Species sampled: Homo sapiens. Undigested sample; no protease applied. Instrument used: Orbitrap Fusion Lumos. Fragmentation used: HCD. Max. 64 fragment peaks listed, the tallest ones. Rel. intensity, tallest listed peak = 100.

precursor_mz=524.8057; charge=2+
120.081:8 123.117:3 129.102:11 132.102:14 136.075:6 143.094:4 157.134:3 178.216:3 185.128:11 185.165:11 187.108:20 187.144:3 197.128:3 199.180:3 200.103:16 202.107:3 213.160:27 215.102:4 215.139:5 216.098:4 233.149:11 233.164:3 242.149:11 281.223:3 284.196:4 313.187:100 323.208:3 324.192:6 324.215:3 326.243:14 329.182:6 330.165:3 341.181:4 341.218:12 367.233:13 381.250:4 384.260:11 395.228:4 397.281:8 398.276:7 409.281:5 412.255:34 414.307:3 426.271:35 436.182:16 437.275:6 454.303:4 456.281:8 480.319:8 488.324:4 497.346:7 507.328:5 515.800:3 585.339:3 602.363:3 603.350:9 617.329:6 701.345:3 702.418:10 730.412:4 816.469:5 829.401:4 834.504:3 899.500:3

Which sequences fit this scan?
DVKIFVNTI
Match probability: 0.99

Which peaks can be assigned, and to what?
120.081  immonium F
132.102  y1
187.108  a2
215.102  b2
215.139  y2-H2O
233.149  y2
329.182  y3-H2O
330.165  y3-NH3
456.281  b4
515.800  precursor-H2O^2
585.339  b5-H2O
603.350  b5
702.418  b6
834.504  y7
899.500  b8-H2O